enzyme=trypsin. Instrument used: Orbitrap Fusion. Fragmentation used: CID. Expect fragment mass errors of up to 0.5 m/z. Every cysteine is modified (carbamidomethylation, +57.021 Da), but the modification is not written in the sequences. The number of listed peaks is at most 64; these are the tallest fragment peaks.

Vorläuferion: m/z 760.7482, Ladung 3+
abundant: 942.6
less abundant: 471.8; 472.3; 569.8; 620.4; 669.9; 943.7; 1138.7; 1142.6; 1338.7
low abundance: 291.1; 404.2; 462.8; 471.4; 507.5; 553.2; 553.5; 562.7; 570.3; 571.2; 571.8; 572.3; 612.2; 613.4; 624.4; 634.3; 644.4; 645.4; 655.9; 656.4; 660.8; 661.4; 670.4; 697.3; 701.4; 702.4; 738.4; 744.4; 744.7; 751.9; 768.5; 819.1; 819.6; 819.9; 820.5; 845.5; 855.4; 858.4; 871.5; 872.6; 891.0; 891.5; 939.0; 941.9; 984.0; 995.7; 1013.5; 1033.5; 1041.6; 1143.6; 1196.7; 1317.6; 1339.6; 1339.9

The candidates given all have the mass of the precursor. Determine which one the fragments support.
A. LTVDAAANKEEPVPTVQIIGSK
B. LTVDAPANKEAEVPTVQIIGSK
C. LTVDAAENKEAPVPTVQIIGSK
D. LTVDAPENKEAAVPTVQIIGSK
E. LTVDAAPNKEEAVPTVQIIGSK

The answer is A. Count of matched b and y ions: 27 for A, 17 for B, 23 for C, 18 for D and 19 for E.

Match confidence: 0.99
Interpreted peaks: 291.1 -> y(3) | 645.4 -> y(6) | 744.4 -> y(7) | 845.5 -> y(8) | 942.6 -> y(9) | 471.8 -> y(9)++ | 1138.7 -> y(11) | 569.8 -> y(11)++ | 855.4 -> y(16)++ | 891.0 -> y(17)++ | 984.0 -> y(19)++ | 1033.5 -> y(20)++ | 1013.5 -> b(10) | 1142.6 -> b(11) | 571.8 -> b(11)++ | 620.4 -> b(12)++ | 1338.7 -> b(13) | 669.9 -> b(13)++ | 624.4 -> b(7)-H2O | 943.7 -> y(9) 13C | 1143.6 -> b(11) 13C | 1339.6 -> b(13) 13C